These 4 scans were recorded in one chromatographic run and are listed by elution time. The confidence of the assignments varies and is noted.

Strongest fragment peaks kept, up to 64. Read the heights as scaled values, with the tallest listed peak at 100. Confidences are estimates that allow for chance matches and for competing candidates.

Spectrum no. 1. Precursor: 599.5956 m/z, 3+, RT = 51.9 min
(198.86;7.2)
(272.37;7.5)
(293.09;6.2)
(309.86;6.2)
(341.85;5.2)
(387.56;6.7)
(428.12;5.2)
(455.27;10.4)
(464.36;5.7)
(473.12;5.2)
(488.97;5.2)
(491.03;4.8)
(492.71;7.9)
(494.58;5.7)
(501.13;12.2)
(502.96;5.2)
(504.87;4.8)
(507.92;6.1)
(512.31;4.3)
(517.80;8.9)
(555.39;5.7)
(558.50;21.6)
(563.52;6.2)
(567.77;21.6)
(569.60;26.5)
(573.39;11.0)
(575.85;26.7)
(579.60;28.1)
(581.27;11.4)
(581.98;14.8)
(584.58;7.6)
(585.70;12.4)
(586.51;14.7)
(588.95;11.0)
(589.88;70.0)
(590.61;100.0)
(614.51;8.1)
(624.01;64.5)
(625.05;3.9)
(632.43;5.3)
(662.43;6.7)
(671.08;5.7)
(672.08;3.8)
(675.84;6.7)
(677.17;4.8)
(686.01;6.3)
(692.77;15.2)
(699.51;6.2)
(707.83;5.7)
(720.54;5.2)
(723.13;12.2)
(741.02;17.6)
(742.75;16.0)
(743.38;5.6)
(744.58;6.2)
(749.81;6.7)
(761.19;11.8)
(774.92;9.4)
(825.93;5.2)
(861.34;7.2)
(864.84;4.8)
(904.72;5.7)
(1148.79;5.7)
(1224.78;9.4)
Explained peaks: nothing assigned
Peptide: not identified

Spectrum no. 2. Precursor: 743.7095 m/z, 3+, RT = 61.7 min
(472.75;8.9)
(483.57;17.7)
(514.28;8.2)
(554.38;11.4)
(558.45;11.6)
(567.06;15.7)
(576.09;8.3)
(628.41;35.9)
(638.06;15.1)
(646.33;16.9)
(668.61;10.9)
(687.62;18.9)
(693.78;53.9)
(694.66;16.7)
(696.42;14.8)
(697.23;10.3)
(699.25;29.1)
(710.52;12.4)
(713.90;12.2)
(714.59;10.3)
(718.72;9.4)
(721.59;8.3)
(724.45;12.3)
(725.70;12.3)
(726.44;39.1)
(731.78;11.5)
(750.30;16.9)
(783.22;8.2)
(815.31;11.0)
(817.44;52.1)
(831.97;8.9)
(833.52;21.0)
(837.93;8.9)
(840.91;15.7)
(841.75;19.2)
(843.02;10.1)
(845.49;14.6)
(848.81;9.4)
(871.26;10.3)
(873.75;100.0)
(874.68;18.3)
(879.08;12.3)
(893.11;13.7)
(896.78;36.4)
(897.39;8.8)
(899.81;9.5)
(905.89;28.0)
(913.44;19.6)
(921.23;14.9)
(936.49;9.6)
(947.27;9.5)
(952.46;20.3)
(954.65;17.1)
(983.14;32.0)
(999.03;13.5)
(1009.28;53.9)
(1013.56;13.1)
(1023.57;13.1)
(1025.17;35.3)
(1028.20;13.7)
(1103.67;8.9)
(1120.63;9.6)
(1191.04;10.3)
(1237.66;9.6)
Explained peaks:
628.41 → y5
873.75 → y15^2
952.46 → y17^2 or y8-H2O
1009.28 → b10 or y18^2
1028.20 → b19^2
Peptide: NPNSAGRTPNSYLTQAPVWR
Probability: 80%
Runners-up: something else (prob. 20%)

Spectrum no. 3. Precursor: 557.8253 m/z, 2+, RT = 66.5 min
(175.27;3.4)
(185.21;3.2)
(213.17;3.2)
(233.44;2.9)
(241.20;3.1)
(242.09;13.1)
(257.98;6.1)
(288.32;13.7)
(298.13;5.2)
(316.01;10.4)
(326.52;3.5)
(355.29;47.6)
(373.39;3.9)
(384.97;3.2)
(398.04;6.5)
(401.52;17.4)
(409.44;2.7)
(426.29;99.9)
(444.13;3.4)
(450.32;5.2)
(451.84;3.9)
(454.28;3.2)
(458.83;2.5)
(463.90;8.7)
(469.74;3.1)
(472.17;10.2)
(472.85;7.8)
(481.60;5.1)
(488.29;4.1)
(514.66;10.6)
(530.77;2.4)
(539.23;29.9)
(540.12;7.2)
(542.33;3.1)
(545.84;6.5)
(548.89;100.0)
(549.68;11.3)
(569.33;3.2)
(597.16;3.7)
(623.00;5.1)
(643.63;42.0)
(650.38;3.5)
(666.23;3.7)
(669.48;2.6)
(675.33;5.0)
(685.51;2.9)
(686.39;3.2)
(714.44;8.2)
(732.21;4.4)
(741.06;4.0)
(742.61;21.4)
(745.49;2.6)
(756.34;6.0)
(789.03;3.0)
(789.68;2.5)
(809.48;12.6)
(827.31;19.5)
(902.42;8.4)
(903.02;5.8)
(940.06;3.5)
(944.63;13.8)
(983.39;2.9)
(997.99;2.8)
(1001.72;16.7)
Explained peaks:
175.27 → y1
288.32 → y2
355.29 → b4-H2O
373.39 → b4
401.52 → y3
454.28 → b5-H2O
463.90 → y8-H2O^2
472.17 → b5
514.66 → y4
548.89 → parent-H2O^2
643.63 → y5
714.44 → b7
742.61 → y6
809.48 → b8-H2O
827.31 → b8
944.63 → y8
1001.72 → y9
Peptide: IGSDVELLLR
Probability: 98%

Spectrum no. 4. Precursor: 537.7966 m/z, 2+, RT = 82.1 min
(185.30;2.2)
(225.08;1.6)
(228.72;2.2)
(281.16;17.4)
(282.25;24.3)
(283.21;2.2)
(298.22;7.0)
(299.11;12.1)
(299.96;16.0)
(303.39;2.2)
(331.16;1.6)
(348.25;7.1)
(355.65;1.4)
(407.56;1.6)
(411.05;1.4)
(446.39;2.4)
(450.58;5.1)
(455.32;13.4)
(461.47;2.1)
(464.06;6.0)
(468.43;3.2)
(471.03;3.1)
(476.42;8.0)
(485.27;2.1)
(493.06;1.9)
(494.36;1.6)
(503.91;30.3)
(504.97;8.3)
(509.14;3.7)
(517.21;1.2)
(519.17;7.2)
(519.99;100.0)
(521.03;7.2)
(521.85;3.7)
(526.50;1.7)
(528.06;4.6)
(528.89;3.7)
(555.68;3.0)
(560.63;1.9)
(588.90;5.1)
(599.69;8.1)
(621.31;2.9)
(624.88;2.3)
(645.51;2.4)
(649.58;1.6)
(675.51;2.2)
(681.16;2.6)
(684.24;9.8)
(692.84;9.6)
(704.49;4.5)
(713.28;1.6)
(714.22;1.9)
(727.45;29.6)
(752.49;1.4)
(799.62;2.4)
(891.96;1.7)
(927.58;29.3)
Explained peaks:
348.25 → y3
468.43 → b4-H2O
476.42 → y4
599.69 → b5
727.45 → b6
927.58 → b8
Peptide: QLLMLQSLE
Probability: 60%
Runners-up: something else (prob. 40%)

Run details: The sample originates from Homo sapiens. Sample details: strain: PC-3; material: cells; health: lung adenocarcinoma. The proteins were cleaved with trypsin. Instrument: LTQ Orbitrap, CID. Fragment m/z values are accurate only to about 0.5.